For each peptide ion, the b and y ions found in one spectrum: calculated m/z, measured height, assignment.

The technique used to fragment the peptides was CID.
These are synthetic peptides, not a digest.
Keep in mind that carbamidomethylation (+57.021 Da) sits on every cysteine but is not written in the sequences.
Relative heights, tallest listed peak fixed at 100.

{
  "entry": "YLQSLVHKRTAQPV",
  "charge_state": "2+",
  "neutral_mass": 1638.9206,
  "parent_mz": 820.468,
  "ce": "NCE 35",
  "ions": [[1425.796,8,"b12"],[1297.738,6,"b11"],[1235.722,5,"y11"],[1226.700,1,"b10"],[1148.690,3,"y10"],[1125.653,3,"b9"],[1035.606,21,"y9"],[969.552,8,"b8"],[936.537,33,"y8"],[841.457,8,"b7"],[799.478,14,"y7"],[761.928,6,"b13 2+"],[738.936,4,"y13 2+"],[713.402,100,"b12 2+"],[704.398,21,"b6"],[682.394,8,"y12 2+"],[671.383,18,"y6"],[649.372,3,"b11 2+"],[618.365,4,"y11 2+"],[605.329,3,"b5"],[492.245,2,"b4"],[468.772,1,"y8 2+"],[405.213,3,"b3"],[277.155,1,"b2"]]
}

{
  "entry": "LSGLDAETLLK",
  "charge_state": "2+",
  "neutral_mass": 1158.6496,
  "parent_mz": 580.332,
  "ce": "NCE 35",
  "ions": [[1046.573,26,"y10"],[1013.551,9,"b10"],[959.541,100,"y9"],[902.519,11,"y8"],[900.467,6,"b9"],[789.435,100,"y7"],[787.383,3,"b8"],[686.336,5,"b7"],[674.408,34,"y6"],[603.371,16,"y5"],[557.293,5,"b6"],[523.790,14,"y10 2+"],[486.256,14,"b5"],[480.274,4,"y9 2+"],[474.329,13,"y4"],[451.763,1,"y8 2+"],[373.281,7,"y3"],[371.229,12,"b4"],[260.197,5,"y2"],[258.145,10,"b3"],[201.123,13,"b2"]]
}

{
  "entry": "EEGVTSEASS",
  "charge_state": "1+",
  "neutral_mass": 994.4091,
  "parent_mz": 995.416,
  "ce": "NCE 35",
  "ions": [[890.374,76,"b9"],[866.374,2,"y9"],[803.342,100,"b8"],[737.331,14,"y8"],[732.305,36,"b7"],[680.310,4,"y7"],[603.262,9,"b6"],[581.241,21,"y6"],[516.230,2,"b5"],[480.194,22,"y5"],[415.182,2,"b4"],[393.162,2,"y4"]]
}

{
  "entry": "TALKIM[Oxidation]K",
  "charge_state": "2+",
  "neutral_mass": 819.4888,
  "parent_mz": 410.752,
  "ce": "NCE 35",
  "ions": [[719.448,4,"y6"],[674.391,14,"b6"],[648.411,100,"y5"],[535.327,39,"y4"],[527.355,6,"b5"],[360.228,37,"y6 2+"],[337.699,2,"b6 2+"],[324.709,49,"y5 2+"],[294.148,8,"y2"],[286.176,8,"b3"],[268.167,2,"y4 2+"],[173.092,43,"b2"],[147.113,6,"y1"]]
}

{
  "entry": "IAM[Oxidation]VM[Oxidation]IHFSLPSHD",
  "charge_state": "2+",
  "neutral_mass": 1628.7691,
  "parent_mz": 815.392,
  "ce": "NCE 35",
  "ions": [[1359.680,3,"b12"],[1298.620,7,"y11"],[1199.551,10,"y10"],[1175.595,48,"b10"],[1062.511,14,"b9"],[1052.516,14,"y9"],[975.479,17,"b8"],[939.432,28,"y8"],[828.411,10,"b7"],[802.373,24,"y7"],[758.850,62,"y13 2+"],[748.873,100,"b13 2+"],[723.331,24,"y12 2+"],[691.352,45,"b6"],[680.344,7,"b12 2+"],[655.305,28,"y6"],[649.814,10,"y11 2+"],[636.828,7,"b11 2+"],[600.279,7,"y10 2+"],[588.301,7,"b10 2+"],[578.268,10,"b5"],[568.273,21,"y5"],[531.759,21,"b9 2+"],[526.762,7,"y9 2+"],[470.220,14,"y8 2+"],[455.188,72,"y4"],[358.136,7,"y3"],[332.164,3,"b3"],[271.104,10,"y2"]]
}

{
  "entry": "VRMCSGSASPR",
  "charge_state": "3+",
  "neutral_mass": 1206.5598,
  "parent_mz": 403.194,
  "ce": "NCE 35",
  "ions": [[778.333,5,"b7"],[691.301,15,"b6"],[661.326,8,"y7"],[634.280,20,"b5"],[574.294,21,"y6"],[554.753,32,"y10 2+"],[547.248,33,"b4"],[517.273,40,"y5"],[476.702,30,"y9 2+"],[468.705,21,"b9 2+"],[430.241,82,"y4"],[425.189,35,"b8 2+"],[411.182,11,"y8 2+"],[389.670,84,"b7 2+"],[387.217,33,"b3"],[359.204,100,"y3"],[346.154,34,"b6 2+"],[331.167,10,"y7 2+"],[317.644,35,"b5 2+"],[287.651,15,"y6 2+"],[274.128,19,"b4 2+"],[272.172,37,"y2"],[259.140,19,"y5 2+"],[256.177,21,"b2"],[215.624,10,"y4 2+"],[194.112,4,"b3 2+"],[180.106,3,"y3 2+"],[175.119,8,"y1"],[136.589,10,"y2 2+"],[128.592,2,"b2 2+"]]
}